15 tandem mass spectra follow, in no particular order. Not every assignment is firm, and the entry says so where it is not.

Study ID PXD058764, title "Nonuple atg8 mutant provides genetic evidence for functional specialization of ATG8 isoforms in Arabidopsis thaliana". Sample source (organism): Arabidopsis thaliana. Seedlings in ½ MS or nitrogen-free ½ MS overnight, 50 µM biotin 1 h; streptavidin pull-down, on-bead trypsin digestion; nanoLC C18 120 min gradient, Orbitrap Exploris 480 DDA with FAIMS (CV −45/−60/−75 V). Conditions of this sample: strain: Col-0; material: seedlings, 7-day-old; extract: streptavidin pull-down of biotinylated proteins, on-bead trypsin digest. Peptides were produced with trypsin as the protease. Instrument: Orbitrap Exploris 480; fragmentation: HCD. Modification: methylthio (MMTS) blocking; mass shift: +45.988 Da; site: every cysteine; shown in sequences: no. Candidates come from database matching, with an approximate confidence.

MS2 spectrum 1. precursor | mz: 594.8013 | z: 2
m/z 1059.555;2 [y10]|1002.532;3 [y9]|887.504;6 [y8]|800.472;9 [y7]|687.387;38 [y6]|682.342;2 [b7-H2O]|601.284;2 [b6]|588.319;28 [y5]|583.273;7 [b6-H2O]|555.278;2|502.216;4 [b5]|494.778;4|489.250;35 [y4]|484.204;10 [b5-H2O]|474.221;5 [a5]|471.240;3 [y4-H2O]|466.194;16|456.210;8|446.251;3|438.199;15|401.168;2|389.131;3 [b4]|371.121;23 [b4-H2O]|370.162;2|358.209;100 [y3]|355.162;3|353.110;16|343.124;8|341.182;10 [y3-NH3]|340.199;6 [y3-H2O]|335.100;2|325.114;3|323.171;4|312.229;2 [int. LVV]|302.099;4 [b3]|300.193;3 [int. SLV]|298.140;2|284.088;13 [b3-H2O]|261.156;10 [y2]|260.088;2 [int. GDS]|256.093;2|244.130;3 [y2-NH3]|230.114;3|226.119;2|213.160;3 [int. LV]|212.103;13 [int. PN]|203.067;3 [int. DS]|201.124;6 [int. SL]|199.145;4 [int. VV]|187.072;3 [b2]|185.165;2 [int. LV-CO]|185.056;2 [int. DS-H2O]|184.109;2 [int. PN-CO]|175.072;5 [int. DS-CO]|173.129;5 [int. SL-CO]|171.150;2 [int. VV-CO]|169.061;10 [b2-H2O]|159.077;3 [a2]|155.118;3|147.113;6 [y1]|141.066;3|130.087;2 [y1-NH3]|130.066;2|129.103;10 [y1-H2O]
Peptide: EGDSLVVMPNK
Certainty: very high, 99%
Alternative assignments: nothing close
Modified residues: none | Observed mass: 1187.588 Da | Order not fixed by the main ion series: none

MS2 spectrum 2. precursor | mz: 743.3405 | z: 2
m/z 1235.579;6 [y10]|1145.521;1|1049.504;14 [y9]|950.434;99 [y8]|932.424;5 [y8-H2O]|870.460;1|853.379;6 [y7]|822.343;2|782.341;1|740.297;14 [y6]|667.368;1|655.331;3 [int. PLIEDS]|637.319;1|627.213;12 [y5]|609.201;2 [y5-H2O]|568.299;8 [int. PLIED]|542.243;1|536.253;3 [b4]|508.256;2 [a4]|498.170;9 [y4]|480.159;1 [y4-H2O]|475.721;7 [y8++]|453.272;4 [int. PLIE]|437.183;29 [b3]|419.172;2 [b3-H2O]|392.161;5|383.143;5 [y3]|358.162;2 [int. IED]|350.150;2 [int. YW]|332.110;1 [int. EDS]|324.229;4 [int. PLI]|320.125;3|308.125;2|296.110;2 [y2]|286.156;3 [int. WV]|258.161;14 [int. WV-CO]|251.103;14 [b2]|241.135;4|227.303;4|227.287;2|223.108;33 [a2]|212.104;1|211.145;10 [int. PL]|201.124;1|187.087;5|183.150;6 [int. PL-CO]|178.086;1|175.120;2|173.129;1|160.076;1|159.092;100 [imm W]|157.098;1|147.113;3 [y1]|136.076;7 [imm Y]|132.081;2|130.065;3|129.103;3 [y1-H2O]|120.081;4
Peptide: SYWVPLIEDSCK
Certainty: very high, 99%
Alternative assignments: nothing close
Modified residues: only the fixed ones | Observed mass: 1484.666 Da | Order not fixed by the main ion series: S1-Y2

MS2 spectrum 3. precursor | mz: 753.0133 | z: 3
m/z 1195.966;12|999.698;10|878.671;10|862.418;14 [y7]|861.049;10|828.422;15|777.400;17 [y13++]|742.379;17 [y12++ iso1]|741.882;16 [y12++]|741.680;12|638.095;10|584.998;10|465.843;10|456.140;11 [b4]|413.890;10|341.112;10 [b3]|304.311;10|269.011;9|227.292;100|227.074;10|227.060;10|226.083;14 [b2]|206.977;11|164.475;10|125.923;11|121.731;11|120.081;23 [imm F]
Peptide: [Gln->pyro-Glu]-QNDDFTALEQHIEDLTQEK
Certainty: high, 90%
Alternative assignments: nothing close
Modified residues: cyclisation to pyroglutamate on the N-terminus | Observed mass: 2256.018 Da | Order not fixed by the main ion series: Q1-N2, F5-T6, L8-I12, E13-K19

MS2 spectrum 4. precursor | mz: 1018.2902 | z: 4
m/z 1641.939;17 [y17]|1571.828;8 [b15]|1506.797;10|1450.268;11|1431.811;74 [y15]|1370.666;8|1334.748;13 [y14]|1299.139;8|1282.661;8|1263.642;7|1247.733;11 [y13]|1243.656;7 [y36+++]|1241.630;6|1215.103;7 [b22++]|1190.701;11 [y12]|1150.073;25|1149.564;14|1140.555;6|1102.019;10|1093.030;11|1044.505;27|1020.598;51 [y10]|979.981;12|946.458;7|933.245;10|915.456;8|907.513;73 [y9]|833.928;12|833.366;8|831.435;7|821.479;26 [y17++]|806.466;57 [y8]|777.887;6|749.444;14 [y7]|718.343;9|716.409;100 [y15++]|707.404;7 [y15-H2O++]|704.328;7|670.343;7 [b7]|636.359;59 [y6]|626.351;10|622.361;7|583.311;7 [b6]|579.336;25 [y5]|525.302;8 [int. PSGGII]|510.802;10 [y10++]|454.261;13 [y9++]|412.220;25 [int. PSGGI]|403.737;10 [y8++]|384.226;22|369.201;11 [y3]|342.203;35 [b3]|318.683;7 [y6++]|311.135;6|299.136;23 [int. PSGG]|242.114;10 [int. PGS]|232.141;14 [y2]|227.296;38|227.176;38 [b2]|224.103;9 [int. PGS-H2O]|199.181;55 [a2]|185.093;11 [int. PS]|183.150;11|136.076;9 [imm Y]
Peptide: LLDPGSSFLELSQLAGHELYEEPLPSGGIITGIGPIHGR
Certainty: very high, 99%
Alternative assignments: nothing close
Modified residues: none | Observed mass: 4069.132 Da | Order not fixed by the main ion series: P4-S6, F8-A15, G16-E22, P23-L24, G28-I29, P35-I36, G38-R39

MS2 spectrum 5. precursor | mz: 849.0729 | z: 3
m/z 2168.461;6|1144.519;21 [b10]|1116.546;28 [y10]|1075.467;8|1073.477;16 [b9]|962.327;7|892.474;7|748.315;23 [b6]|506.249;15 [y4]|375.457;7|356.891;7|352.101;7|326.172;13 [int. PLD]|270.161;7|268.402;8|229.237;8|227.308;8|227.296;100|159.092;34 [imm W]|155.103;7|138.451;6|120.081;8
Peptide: RCEEAIPLDAWVPADDVLPLCK
Certainty: low, 60%
Alternative assignments: nothing close
Observed mass: 2544.197 Da

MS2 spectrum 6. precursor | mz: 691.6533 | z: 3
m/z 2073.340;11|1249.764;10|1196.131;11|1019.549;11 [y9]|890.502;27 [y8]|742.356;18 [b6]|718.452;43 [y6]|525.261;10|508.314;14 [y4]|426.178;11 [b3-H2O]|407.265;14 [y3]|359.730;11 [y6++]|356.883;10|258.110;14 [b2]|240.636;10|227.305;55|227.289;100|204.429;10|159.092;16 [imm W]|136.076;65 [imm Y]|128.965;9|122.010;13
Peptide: EQWLANYCEGDPITFLK
Certainty: high, 90%
Alternative assignments: nothing close
Modified residues: only the fixed ones | Observed mass: 2071.938 Da | Order not fixed by the main ion series: E1-Q2, W3-N6, Y7-C8, G10-D11, P12-I13, F15-K17

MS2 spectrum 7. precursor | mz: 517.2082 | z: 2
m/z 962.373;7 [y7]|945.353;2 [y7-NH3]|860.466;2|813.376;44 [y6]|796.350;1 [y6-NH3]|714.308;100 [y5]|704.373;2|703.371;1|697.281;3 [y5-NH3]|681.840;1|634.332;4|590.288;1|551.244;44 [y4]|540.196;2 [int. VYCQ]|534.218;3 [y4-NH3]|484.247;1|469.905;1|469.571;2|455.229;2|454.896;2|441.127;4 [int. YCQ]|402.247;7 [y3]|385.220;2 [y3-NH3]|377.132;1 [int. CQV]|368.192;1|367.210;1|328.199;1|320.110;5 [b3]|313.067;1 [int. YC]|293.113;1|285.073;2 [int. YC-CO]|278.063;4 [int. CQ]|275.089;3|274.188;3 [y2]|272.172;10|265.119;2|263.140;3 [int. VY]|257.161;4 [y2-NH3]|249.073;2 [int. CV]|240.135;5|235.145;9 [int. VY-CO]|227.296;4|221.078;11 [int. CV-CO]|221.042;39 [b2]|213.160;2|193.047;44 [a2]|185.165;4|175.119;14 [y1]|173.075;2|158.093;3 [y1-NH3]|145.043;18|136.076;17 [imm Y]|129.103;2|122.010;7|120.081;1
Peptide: ACVYCQVR
Certainty: very high, 99%
Alternative assignments: nothing close
Modified residues: only the fixed ones | Observed mass: 1032.402 Da | Order not fixed by the main ion series: none

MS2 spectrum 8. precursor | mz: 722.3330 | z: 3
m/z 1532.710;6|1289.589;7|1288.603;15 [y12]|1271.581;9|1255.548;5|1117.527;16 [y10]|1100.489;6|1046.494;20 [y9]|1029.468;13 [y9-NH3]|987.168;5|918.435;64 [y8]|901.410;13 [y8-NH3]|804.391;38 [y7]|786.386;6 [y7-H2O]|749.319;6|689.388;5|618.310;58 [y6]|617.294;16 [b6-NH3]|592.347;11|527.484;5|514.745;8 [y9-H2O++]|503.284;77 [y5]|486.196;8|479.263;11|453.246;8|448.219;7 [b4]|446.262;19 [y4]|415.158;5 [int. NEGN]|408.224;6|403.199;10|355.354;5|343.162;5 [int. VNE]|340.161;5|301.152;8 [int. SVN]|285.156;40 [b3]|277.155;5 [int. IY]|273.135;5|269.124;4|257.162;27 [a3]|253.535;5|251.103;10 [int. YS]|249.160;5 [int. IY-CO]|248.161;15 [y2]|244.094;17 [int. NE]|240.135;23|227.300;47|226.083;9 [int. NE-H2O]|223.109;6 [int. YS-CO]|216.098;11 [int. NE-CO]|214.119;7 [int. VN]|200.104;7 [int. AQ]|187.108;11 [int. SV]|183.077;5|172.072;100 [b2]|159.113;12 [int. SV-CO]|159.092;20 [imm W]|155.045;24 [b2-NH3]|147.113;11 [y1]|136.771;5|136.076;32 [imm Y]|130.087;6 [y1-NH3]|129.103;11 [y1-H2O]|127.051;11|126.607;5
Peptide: GNIYSVNEGNAQNWDGPTTK
Certainty: very high, 99%
Alternative assignments: nothing close
Modified residues: none | Observed mass: 2163.977 Da | Order not fixed by the main ion series: G1-N2, S5-E8, G9-N10, P17-T18

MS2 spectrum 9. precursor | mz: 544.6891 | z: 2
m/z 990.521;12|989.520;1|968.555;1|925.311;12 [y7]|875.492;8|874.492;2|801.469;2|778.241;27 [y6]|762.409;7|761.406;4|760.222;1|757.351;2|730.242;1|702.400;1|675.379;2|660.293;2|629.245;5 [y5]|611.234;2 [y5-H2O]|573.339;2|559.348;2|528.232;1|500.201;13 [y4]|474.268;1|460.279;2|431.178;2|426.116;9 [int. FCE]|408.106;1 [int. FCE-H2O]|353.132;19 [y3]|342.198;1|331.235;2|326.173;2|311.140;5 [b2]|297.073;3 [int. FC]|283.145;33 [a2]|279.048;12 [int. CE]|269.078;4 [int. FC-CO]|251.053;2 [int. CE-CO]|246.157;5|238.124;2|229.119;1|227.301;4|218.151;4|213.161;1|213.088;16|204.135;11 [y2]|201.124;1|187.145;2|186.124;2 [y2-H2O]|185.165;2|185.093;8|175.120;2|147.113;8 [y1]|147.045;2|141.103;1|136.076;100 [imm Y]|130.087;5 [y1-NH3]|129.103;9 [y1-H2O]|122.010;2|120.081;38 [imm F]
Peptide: YFCEFCGK
Certainty: very high, 99%
Alternative assignments: nothing close
Modified residues: only the fixed ones | Observed mass: 1087.364 Da | Order not fixed by the main ion series: none

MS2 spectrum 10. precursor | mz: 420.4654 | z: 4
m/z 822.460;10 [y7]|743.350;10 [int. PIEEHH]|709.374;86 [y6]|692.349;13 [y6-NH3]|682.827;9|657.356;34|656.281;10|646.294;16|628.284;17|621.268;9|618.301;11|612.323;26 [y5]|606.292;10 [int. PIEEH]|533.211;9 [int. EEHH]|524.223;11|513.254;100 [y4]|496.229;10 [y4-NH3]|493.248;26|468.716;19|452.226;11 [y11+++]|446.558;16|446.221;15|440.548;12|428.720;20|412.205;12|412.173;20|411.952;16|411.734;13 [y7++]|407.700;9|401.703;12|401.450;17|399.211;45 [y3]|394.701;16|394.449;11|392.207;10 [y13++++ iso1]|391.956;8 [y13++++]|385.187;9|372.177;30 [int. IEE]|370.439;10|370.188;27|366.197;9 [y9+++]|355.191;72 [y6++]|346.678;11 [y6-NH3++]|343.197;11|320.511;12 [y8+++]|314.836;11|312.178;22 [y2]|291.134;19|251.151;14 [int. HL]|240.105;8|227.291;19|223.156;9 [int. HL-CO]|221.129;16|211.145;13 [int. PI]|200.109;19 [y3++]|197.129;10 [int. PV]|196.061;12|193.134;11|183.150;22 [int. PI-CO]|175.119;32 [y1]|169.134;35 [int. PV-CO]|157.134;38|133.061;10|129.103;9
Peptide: NPIEEHHLPVNSHR
Certainty: very high, 99%
Alternative assignments: nothing close
Modified residues: none | Observed mass: 1677.832 Da | Order not fixed by the main ion series: P2-I3

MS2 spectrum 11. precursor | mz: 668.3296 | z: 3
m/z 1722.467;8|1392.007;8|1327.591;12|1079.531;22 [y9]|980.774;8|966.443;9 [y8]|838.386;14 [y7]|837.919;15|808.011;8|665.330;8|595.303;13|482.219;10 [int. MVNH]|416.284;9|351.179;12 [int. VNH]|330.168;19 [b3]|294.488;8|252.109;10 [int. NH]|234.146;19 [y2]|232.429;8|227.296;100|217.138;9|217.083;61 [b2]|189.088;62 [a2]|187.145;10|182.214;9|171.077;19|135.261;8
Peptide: SEIMVNHILQDCNLISK
Certainty: high, 90%
Alternative assignments: nothing close
Modified residues: only the fixed ones | Observed mass: 2001.967 Da | Order not fixed by the main ion series: S1-E2, M4-I8, D11-I15, S16-K17

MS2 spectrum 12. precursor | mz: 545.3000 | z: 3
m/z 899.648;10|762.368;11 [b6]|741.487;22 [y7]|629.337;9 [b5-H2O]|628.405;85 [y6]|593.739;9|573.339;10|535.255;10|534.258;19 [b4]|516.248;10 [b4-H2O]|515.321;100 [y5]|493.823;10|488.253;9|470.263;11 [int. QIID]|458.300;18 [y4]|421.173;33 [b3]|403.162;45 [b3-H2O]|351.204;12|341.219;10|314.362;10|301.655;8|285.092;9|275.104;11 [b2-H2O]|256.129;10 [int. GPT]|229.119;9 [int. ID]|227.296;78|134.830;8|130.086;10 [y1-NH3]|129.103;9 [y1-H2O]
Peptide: EYQIIDMLIGPTLK
Certainty: very high, 99%
Alternative assignments: nothing close
Modified residues: none | Observed mass: 1632.878 Da | Order not fixed by the main ion series: E1-Q3, I5-D6, P11-K14

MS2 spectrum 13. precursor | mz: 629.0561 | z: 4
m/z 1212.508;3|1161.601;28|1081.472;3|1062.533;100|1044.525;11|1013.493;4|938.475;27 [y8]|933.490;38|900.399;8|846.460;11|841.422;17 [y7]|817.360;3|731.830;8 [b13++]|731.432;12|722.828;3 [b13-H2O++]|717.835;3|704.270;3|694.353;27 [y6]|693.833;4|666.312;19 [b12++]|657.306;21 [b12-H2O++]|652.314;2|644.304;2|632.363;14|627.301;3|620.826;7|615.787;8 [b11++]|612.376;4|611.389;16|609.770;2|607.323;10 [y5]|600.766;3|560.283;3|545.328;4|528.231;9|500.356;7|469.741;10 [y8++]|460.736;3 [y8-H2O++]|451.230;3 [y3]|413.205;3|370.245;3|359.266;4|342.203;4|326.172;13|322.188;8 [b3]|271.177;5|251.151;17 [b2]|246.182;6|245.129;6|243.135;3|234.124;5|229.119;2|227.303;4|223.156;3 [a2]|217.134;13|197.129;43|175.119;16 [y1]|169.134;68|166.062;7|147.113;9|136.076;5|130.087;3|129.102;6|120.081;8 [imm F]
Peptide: IHAWVQEHGGDTMIPFSGVFER
Certainty: very high, 99%
Alternative assignments: nothing close
Modified residues: none | Observed mass: 2512.195 Da | Order not fixed by the main ion series: I1-H2, W4-D11, G18-V19, F20-E21

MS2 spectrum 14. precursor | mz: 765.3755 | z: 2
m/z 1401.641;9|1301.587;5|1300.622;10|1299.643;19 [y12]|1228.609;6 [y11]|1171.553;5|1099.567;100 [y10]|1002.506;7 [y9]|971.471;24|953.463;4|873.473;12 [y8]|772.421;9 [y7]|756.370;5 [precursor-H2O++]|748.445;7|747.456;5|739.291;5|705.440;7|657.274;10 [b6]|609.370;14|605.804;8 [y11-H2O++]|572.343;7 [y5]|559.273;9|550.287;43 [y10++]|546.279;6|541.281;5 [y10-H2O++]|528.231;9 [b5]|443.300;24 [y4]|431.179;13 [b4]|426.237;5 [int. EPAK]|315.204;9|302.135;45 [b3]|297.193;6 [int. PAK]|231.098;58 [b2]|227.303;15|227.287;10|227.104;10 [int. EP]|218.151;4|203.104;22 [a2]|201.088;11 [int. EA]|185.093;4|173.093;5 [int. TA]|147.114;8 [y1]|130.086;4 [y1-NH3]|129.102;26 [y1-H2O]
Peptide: TEAEPETAEEPAKK
Certainty: high, 90%
Alternative assignments: nothing close
Modified residues: none | Observed mass: 1528.736 Da | Order not fixed by the main ion series: T1-E2, A8-E9, P11-K13

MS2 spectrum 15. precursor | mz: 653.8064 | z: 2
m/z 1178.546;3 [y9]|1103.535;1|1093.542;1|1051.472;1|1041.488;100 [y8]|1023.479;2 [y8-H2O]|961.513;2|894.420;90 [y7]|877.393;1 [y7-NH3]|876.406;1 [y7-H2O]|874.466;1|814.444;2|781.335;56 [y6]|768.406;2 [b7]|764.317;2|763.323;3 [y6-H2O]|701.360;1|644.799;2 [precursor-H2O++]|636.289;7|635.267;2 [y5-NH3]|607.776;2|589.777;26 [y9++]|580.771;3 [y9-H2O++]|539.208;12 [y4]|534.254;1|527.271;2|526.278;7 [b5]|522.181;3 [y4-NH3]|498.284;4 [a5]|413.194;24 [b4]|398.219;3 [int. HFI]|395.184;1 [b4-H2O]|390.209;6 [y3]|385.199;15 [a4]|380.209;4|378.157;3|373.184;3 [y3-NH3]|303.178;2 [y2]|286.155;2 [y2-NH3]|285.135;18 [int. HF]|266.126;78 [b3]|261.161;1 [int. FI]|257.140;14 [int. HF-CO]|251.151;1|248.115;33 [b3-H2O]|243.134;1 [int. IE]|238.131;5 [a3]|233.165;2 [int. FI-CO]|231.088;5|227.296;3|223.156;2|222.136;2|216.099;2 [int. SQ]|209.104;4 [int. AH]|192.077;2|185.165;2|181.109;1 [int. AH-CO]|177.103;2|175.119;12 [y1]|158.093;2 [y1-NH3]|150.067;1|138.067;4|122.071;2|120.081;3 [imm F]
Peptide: GAHFIELCSQR
Certainty: very high, 99%
Alternative assignments: nothing close
Modified residues: only the fixed ones | Observed mass: 1305.598 Da | Order not fixed by the main ion series: G1-A2, E6-L7